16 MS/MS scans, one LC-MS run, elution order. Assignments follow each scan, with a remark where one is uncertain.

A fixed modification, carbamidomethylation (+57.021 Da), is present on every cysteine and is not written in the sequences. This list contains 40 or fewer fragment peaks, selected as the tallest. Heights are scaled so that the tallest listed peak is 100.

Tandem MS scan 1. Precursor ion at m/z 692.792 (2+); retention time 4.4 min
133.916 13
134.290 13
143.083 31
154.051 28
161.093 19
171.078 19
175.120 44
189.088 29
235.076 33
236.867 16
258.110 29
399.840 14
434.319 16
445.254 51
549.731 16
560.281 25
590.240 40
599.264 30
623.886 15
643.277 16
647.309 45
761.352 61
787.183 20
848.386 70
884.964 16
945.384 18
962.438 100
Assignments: 161.093 -> a2, 171.078 -> b2-H2O, 175.120 -> y1, 189.088 -> b2, 235.076 -> internal SM[Oxidation], 258.110 -> b3-H2O, 445.254 -> y4, 560.281 -> y5, 590.240 -> y11-NH3^2, 647.309 -> y6, 761.352 -> y7, 848.386 -> y8, 945.384 -> y9-NH3, 962.438 -> y9
Proposed sequence: TSSM[Oxidation]NSNSDNGVR
Reliability: 99%
Modifications: oxidation on M4 | Source protein: J domain-containing protein (AXG93_2189s1230, A0A176WQV3) | Position in protein: 764-776 | Precursor neutral mass: 1383.569 Da | Order not fixed by the main ion series: T1-S2, S3-M4, N10-V12

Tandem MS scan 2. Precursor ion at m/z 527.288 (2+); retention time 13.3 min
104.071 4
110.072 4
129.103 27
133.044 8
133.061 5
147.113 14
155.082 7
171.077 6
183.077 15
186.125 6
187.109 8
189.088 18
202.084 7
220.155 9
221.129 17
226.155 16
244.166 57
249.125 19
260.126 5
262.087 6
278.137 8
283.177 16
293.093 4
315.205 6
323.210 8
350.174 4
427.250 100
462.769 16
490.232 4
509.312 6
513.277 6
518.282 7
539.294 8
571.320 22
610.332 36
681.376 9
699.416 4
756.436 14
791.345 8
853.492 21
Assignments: 129.103 -> y1-H2O, 147.113 -> y1, 155.082 -> internal PG, 183.077 -> b2-H2O, 186.125 -> internal GK, 226.155 -> y2-H2O, 244.166 -> y2, 283.177 -> internal PGK, 315.205 -> y3, 427.250 -> y10^2, 462.769 -> y11^2, 518.282 -> parent-H2O^2, 571.320 -> y7, 699.416 -> y8, 756.436 -> y9, 853.492 -> y10
Proposed sequence: [Acetyl]-SAPGKGAGAAPK
Reliability: 99%
Modifications: acetylation on the N-terminus | Source protein: LysM domain-containing protein (AXG93_3265s1020, A0A176VM98) | Position in protein: 2-13 | Precursor neutral mass: 1052.561 Da | Order not fixed by the main ion series: G6-A9

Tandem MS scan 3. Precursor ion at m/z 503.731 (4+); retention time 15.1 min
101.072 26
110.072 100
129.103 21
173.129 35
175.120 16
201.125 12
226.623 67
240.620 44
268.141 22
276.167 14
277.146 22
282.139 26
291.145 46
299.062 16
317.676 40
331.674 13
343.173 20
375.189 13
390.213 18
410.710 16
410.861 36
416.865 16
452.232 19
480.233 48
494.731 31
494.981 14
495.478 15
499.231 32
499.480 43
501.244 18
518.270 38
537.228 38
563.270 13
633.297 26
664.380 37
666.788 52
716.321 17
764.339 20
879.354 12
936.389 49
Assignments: 101.072 -> imm. Q, 110.072 -> imm. H, 173.129 -> internal TV-CO, 175.120 -> y1, 201.125 -> internal TV, 240.620 -> b4^2, 276.167 -> y2, 282.139 -> b5-H2O^2, 291.145 -> b5^2, 331.674 -> b6-H2O^2, 343.173 -> b3, 375.189 -> b7-H2O^2, 390.213 -> y3, 410.710 -> b8-H2O^2, 416.865 -> b12^3, 480.233 -> b4, 499.231 -> parent-H2O^4, 499.480 -> parent-NH3^4, 501.244 -> y4-NH3, 518.270 -> y4, 537.228 -> y9^2, 563.270 -> b5-H2O, 633.297 -> y5, 666.788 -> y12^2, 716.321 -> y13^2, 764.339 -> y6, 936.389 -> y8
Proposed sequence: ARDHTVSATHGDMDQNTR
Reliability: 99%
Modifications: none | Source protein: RNA helicase (AXG93_3661s1020, A0A176VKJ8) | Position in protein: 349-366 | Precursor neutral mass: 2010.895 Da | Order not fixed by the main ion series: A1-D3, S7-T9, G11-D12

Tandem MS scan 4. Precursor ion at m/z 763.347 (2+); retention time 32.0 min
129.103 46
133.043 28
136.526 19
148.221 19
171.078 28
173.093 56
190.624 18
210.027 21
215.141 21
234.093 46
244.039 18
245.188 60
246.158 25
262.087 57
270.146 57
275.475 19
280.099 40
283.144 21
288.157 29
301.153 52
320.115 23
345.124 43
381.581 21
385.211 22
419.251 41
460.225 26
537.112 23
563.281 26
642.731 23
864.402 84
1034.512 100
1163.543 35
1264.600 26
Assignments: 133.043 -> a1, 234.093 -> a2, 246.158 -> y2, 262.087 -> b2, 345.124 -> b3-H2O, 864.402 -> y8, 1034.512 -> y10, 1163.543 -> y11, 1264.600 -> y12
Proposed sequence: CTTEGLTTTEGEAR
Reliability: 90%
Modifications: only the fixed ones | Precursor neutral mass: 1524.679 Da | Order not fixed by the main ion series: C1-T2, G5-L6, T7-E12, A13-R14

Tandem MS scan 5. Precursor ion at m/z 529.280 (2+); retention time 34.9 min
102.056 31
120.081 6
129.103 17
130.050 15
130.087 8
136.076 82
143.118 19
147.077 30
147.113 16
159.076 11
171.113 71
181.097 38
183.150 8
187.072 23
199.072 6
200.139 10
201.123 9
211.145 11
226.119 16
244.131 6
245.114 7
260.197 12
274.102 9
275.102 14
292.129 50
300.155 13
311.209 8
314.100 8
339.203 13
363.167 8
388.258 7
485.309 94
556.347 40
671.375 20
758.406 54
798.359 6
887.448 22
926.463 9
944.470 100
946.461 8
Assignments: 102.056 -> imm. E, 129.103 -> y1-H2O, 130.087 -> y1-NH3, 143.118 -> a2, 147.113 -> y1, 159.076 -> internal GE-CO, 171.113 -> b2, 187.072 -> internal GE, 226.119 -> internal APG, 260.197 -> y2, 274.102 -> internal GES, 300.155 -> b3, 339.203 -> internal PGAL, 388.258 -> y4, 485.309 -> y5, 556.347 -> y6, 671.375 -> y7, 758.406 -> y8, 798.359 -> b9, 887.448 -> y9, 926.463 -> y10-H2O, 944.470 -> y10
Proposed sequence: IGESDAPGALK
Reliability: 99%
Modifications: none | Source protein: magnesium-protoporphyrin IX monomethyl ester (oxidative) cyclase (AXG93_3884s1390, A0A176WAM2) | Position in protein: 365-375 | Precursor neutral mass: 1056.545 Da | Order not fixed by the main ion series: G8-A9

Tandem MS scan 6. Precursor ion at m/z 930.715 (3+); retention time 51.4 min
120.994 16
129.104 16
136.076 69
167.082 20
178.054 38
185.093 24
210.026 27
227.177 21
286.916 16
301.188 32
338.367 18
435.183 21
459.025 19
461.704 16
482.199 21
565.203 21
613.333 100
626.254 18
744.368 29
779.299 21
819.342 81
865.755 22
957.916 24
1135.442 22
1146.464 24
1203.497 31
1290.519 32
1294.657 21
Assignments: 129.104 -> y1-H2O, 136.076 -> imm. Y, 167.082 -> internal PS-H2O, 185.093 -> internal PS, 301.188 -> y3, 613.333 -> y7, 744.368 -> y8, 819.342 -> y17^2, 1135.442 -> b13-H2O, 1146.464 -> y12, 1203.497 -> y13, 1290.519 -> y14
Proposed sequence: M[Oxidation]YQGGAGGAEGSAPSYSGGDDDMPSGAGPK
Reliability: 60%
Precursor neutral mass: 2789.123 Da

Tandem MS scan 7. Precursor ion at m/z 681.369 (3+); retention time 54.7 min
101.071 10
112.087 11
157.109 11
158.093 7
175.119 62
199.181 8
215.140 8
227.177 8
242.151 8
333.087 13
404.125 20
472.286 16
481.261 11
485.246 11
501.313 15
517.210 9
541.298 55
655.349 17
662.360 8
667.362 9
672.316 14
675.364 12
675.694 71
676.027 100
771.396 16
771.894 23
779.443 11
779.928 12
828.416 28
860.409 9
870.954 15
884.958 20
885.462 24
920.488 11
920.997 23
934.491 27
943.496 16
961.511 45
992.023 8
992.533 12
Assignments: 101.071 -> imm. Q, 112.087 -> imm. R-NH3, 157.109 -> y1-H2O, 158.093 -> y1-NH3, 175.119 -> y1, 481.261 -> y8^2, 485.246 -> b4, 501.313 -> y4, 541.298 -> b10^2, 655.349 -> b6, 675.364 -> parent-H2O^3, 675.694 -> parent-NH3^3, 676.027 -> parent-NH3^3 13C, 771.396 -> b14^2, 771.894 -> b14^2 13C, 828.416 -> b15^2, 884.958 -> b16^2, 885.462 -> b16^2 13C, 934.491 -> b17^2, 943.496 -> y17^2, 961.511 -> y8
Proposed sequence: RAQEAVVNGRPFSENLVR
Reliability: 90%
Modifications: none | Source protein: F-ATPase gamma subunit (Mp_5g19870, A0AAF6BK76) | Position in protein: 94-111 | Precursor neutral mass: 2041.085 Da | Order not fixed by the main ion series: A2-E4, A5-V6, V7-R10, P11-E14

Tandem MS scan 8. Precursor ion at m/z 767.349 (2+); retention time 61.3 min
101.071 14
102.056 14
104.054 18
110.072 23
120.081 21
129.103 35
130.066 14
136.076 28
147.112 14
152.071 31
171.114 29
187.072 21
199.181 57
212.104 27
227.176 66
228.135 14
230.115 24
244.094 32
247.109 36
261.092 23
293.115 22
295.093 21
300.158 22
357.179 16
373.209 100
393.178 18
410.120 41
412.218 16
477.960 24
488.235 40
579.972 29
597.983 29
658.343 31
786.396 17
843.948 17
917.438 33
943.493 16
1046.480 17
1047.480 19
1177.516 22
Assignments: 101.071 -> imm. Q, 102.056 -> imm. E, 104.054 -> imm. M, 129.103 -> y1-H2O, 147.112 -> y1, 171.114 -> b2, 228.135 -> b3, 244.094 -> internal GGE, 357.179 -> b4, 373.209 -> y3, 488.235 -> y4, 658.343 -> y6, 786.396 -> y7, 917.438 -> y8, 1046.480 -> b10, 1047.480 -> b10 13C, 1177.516 -> y10
Proposed sequence: LGGEMEMQGIDPEK
Reliability: 99%
Modifications: none | Precursor neutral mass: 1532.683 Da | Order not fixed by the main ion series: L1-G2, M5-E6, G9-I10, P12-E13

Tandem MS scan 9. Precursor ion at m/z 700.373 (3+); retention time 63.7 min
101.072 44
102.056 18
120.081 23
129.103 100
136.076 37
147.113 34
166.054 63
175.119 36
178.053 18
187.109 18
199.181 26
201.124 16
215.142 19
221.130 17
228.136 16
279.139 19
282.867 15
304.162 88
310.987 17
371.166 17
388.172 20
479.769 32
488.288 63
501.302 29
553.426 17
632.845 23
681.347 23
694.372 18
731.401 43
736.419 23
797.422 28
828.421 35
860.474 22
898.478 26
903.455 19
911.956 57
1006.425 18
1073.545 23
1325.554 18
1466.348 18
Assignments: 101.072 -> imm. Q, 102.056 -> imm. E, 175.119 -> y1, 304.162 -> y2, 479.769 -> y8^2, 694.372 -> parent-H2O^3, 731.401 -> y6, 828.421 -> b8, 898.478 -> b17^2, 1073.545 -> y9
Proposed sequence: KATNDNLAVVDVQALKDER
Reliability: 90%
Modifications: none | Source protein: Peroxisomal membrane protein 11C (AXG93_411s1280, A0A176VH76) | Position in protein: 162-180 | Precursor neutral mass: 2098.097 Da | Order not fixed by the main ion series: K1-A8, V12-Q13, A14-D17

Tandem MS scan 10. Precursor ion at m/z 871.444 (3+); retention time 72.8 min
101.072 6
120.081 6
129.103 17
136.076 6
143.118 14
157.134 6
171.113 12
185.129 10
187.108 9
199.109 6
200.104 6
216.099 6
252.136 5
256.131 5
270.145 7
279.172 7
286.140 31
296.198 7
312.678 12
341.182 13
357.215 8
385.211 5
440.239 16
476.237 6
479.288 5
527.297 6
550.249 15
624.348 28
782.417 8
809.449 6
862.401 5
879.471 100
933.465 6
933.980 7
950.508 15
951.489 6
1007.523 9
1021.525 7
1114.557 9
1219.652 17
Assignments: 101.072 -> imm. Q, 120.081 -> imm. F, 143.118 -> a2, 171.113 -> b2, 187.108 -> internal VS, 199.109 -> internal PT, 216.099 -> internal SQ, 252.136 -> internal APT-H2O, 256.131 -> internal APS, 270.145 -> internal APT, 286.140 -> b3, 312.678 -> y6^2, 341.182 -> internal APTA, 357.215 -> a4, 385.211 -> b4, 440.239 -> y9^2, 527.297 -> y5, 624.348 -> y6, 782.417 -> y8, 879.471 -> y9, 950.508 -> y10, 1114.557 -> y23^2, 1219.652 -> y13
Proposed sequence: GIDVSQFGM[Oxidation]AATKAPTAAPSAPPSAPR
Reliability: 90%
Modifications: oxidation on M9 | Source protein: C-CAP/cofactor C-like domain-containing protein (AXG93_613s1030, A0A176VNS2) | Position in protein: 238-264 | Precursor neutral mass: 2611.310 Da | Order not fixed by the main ion series: G1-I2, S5-A14, P15-A17, S20-A21, P23-R27

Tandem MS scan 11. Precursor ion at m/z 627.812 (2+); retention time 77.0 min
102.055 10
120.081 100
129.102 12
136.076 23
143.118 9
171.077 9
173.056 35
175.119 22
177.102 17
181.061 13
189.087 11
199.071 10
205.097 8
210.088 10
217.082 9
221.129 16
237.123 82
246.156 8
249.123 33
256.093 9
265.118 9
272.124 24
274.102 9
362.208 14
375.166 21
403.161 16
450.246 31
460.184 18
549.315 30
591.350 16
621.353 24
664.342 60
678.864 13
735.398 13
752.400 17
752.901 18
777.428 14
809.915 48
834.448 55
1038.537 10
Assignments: 102.055 -> a1, 120.081 -> imm. F, 175.119 -> y1, 177.102 -> internal GF-CO, 189.087 -> a2, 199.071 -> b2-H2O, 205.097 -> internal GF, 217.082 -> b2, 246.156 -> y2, 256.093 -> b3-H2O, 272.124 -> internal DVG, 274.102 -> b3, 403.161 -> b4-H2O, 450.246 -> y4, 460.184 -> b5-H2O, 549.315 -> y5, 664.342 -> y6, 777.428 -> y7, 834.448 -> y8, 1038.537 -> y10
Proposed sequence: ESGFGIDVGFAR
Reliability: 99%
Modifications: none | Precursor neutral mass: 1253.609 Da | Order not fixed by the main ion series: E1-S2, G9-F10

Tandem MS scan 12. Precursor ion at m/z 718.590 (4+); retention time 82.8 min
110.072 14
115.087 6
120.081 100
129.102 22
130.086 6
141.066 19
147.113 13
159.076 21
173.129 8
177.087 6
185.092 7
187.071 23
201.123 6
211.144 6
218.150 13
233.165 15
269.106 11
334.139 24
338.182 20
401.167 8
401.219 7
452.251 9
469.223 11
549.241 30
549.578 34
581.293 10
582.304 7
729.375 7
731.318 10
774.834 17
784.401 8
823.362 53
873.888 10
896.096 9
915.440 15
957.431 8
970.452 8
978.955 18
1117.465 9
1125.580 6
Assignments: 110.072 -> imm. H, 120.081 -> imm. F, 129.102 -> y1-H2O, 130.086 -> y1-NH3, 147.113 -> y1, 159.076 -> a2, 185.092 -> internal PS, 187.071 -> b2, 201.123 -> y2-NH3, 211.144 -> internal PL, 218.150 -> y2, 269.106 -> internal HM, 334.139 -> b3, 338.182 -> internal SLH, 401.167 -> internal PSTD, 452.251 -> y4, 469.223 -> internal SLHM, 549.241 -> y14^3, 549.578 -> y14^3 13C, 581.293 -> y5, 731.318 -> y12^2, 774.834 -> y13^2, 784.401 -> b7, 823.362 -> y14^2, 873.888 -> y15^2, 915.440 -> b8, 957.431 -> y8, 978.955 -> y17^2, 1117.465 -> y9, 1125.580 -> b10
Proposed sequence: ADFISLHMPLTPSTDKCFNDESFAK
Reliability: 99%
Modifications: only the fixed ones | Source protein: D-3-phosphoglycerate dehydrogenase (AXG93_1333s1150, A0A176WQX5) | Position in protein: 283-307 | Precursor neutral mass: 2870.331 Da | Order not fixed by the main ion series: A1-D2, I4-H7, P9-L10, T14-K16, F18-D20, S22-F23

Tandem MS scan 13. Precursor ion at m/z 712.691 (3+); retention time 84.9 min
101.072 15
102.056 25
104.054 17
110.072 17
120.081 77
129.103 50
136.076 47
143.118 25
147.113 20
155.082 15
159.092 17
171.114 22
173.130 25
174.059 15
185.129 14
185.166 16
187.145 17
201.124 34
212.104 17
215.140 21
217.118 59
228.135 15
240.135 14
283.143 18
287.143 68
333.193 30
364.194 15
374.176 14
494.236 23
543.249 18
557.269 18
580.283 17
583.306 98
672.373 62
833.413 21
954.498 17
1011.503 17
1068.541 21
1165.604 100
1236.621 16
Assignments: 101.072 -> imm. Q, 102.056 -> imm. E, 104.054 -> imm. M, 129.103 -> y1-H2O, 143.118 -> internal VA-CO, 147.113 -> y1, 155.082 -> internal PG, 159.092 -> imm. W, 171.114 -> internal VA, 173.130 -> internal IS-CO, 174.059 -> b1, 201.124 -> internal IS, 212.104 -> internal PGG, 228.135 -> internal AGV, 240.135 -> internal AAP, 283.143 -> internal PGQ, 287.143 -> b2, 333.193 -> y2, 374.176 -> b3, 494.236 -> internal PGGPGQ, 583.306 -> y11^2, 672.373 -> y5, 954.498 -> y8, 1068.541 -> y10, 1165.604 -> y11
Proposed sequence: [Acetyl]-MISGGGGAGVAAPGGPGQPLEWK
Reliability: 90%
Modifications: acetylation on the N-terminus | Precursor neutral mass: 2135.051 Da | Order not fixed by the main ion series: G4-A12, P16-Q18, P19-E21

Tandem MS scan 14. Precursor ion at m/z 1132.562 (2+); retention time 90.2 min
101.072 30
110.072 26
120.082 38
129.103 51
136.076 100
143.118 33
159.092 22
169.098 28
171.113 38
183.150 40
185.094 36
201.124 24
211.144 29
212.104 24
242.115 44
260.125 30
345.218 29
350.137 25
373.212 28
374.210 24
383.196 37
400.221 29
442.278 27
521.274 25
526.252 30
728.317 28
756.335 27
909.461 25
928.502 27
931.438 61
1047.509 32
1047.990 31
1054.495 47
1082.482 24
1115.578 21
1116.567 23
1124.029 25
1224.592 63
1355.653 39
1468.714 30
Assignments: 101.072 -> imm. Q, 129.103 -> y1-H2O, 136.076 -> imm. Y, 143.118 -> a2, 171.113 -> b2, 521.274 -> b6-NH3, 526.252 -> y4, 756.335 -> y6, 909.461 -> b9, 1047.509 -> y19^2, 1054.495 -> y9, 1124.029 -> parent-NH3^2, 1224.592 -> y11, 1355.653 -> y12, 1468.714 -> y13
Proposed sequence: LGPNGVEEIMGLGQITEYESK
Reliability: 90%
Modifications: none | Source protein: Malate dehydrogenase (AXG93_4905s1040, A0A176VHL4) | Position in protein: 305-325 | Precursor neutral mass: 2263.109 Da | Order not fixed by the main ion series: L1-G2, P3-E8, G11-L12, G13-I15, T16-E17, Y18-K21

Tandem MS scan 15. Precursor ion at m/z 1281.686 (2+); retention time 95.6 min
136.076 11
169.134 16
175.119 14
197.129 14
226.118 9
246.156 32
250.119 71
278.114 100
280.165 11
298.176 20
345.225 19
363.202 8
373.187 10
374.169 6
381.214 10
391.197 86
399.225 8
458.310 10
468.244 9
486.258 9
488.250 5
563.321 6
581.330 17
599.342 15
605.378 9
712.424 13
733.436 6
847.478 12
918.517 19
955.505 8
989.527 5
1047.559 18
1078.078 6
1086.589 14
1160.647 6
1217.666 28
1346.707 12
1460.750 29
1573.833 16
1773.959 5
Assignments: 136.076 -> imm. Y, 169.134 -> internal PV-CO, 175.119 -> y1, 197.129 -> internal PV, 246.156 -> y2, 250.119 -> a2, 278.114 -> b2, 280.165 -> internal PVT-H2O, 298.176 -> internal PVT, 345.225 -> y3, 363.202 -> a3, 373.187 -> b3-H2O, 374.169 -> b3-NH3, 391.197 -> b3, 399.225 -> internal PVTT, 458.310 -> y4, 486.258 -> internal PVTTS, 488.250 -> b4, 599.342 -> internal PVTTSL, 605.378 -> y5, 733.436 -> y6, 847.478 -> y7, 918.517 -> y8, 989.527 -> b9, 1047.559 -> y9, 1078.078 -> y20-NH3^2, 1086.589 -> y20^2, 1160.647 -> y10, 1217.666 -> y11, 1346.707 -> y12, 1460.750 -> y13, 1573.833 -> y14, 1773.959 -> y16
Proposed sequence: NYIPVTTSLINEGLEANQFLVAR
Reliability: 99%
Modifications: none | Source protein: Kinesin motor domain-containing protein (AXG93_4413s1040, A0A176W369) | Position in protein: 845-867 | Precursor neutral mass: 2561.357 Da | Order not fixed by the main ion series: N1-Y2, V5-T7, S8-L9

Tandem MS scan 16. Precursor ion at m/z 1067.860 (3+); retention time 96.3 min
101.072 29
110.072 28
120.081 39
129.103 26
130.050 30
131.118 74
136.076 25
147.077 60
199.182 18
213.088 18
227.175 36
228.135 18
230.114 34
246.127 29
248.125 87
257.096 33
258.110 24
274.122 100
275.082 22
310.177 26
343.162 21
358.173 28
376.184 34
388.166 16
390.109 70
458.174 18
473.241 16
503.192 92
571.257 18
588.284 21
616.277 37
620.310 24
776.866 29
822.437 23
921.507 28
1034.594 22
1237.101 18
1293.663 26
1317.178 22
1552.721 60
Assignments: 110.072 -> imm. H, 120.081 -> imm. F, 129.103 -> y1-H2O, 136.076 -> imm. Y, 147.077 -> y2-NH3^2, 199.182 -> internal IL-CO, 227.175 -> internal IL, 246.127 -> a2, 274.122 -> b2, 275.082 -> internal CN, 310.177 -> y2, 343.162 -> internal NDI, 388.166 -> b3, 390.109 -> internal CND, 473.241 -> y3, 503.192 -> b4, 588.284 -> a5, 616.277 -> b5, 620.310 -> y4, 776.866 -> y14^2, 1293.663 -> y23^2, 1552.721 -> y14
Proposed sequence: ICNDILTIIDEHLVPSSSTGESTVFYYK
Reliability: 90%
Modifications: only the fixed ones | Precursor neutral mass: 3200.558 Da | Order not fixed by the main ion series: I1-C2, L6-V14, P15-V24, Y27-K28

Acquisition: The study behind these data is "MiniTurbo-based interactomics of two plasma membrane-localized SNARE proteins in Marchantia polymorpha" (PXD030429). The sample under study is from Marchantia polymorpha. Enzyme: trypsin. Precursors were fragmented using HCD; instrument: Q Exactive.